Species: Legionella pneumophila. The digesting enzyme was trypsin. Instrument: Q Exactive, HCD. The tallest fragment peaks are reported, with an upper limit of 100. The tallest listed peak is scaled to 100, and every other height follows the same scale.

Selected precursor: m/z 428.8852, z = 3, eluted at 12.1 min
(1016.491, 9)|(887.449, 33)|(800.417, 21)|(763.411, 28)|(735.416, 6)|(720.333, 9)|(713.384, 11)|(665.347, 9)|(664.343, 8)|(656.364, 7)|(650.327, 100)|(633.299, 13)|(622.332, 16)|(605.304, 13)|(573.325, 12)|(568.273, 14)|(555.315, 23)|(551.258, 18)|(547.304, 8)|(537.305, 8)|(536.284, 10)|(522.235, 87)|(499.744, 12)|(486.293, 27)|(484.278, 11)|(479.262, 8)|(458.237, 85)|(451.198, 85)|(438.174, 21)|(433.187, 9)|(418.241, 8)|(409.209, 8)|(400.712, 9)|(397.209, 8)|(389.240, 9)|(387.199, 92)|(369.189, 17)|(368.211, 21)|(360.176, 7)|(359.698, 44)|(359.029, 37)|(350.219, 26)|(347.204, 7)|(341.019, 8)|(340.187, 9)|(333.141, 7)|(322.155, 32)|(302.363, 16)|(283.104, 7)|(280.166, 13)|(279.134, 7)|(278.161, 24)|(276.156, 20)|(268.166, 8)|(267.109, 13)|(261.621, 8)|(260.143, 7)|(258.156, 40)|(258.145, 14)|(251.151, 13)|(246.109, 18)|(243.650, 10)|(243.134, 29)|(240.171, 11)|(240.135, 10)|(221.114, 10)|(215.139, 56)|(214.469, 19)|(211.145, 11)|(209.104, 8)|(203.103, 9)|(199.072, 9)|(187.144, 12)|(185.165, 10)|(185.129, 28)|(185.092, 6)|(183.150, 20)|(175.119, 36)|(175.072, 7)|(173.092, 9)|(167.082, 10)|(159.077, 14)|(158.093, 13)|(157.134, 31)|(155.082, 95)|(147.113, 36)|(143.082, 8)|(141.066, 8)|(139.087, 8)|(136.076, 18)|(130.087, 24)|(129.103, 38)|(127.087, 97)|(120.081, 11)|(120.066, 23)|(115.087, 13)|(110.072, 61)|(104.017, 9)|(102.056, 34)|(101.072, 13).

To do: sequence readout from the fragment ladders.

The precursor appears at m/z 428.8852 with charge 3+; its neutral mass is 1283.634 Da.

y ions in order from the C-terminus, measured from water plus a proton (19.018):
y1 175.119: +156.101 = R
y2 322.155: +147.036 = M(+15.99)
y3 451.198: +129.043 = E
y4 522.235: +71.037 = A
How far from the last y ion to MH+? 762.41 = a gap that this step does not resolve

b fragments, read from the N-terminus, starting with one proton (1.007):
b? 350.219: +349.212 = a gap that this step does not resolve
b? 479.262: +129.043 = E
b? 536.284: +57.022 = G
b? 650.327: +114.043 = N
b? 763.411: +113.084 = L/I

Combined: [349.212 Da]EGNLAEM(ox)R. These steps give only the mass of each gap. Read L as L or I.

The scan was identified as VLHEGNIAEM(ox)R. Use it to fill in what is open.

349.212: VLH, 349.211 by calculation
Peptide mass: 1283.629 Da (calculated).

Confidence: high, 99%
Labelled peaks: {"102.056": "Imm-E", "110.072": "Imm-H", "158.093": "y1-NH3", "175.119": "y1", "185.165": "a2", "240.135": "b4 2+", "258.156": "y2-CH4SO", "261.621": "y4 2+", "322.155": "y2", "350.219": "b3", "387.199": "y3-CH4SO", "433.187": "y3-H2O", "438.174": "int HEGN", "451.198": "y3", "458.237": "y4-CH4SO", "479.262": "b4", "522.235": "y4", "536.284": "b5", "622.332": "a6", "633.299": "b6-NH3", "650.327": "b6", "735.416": "a7", "763.411": "b7"}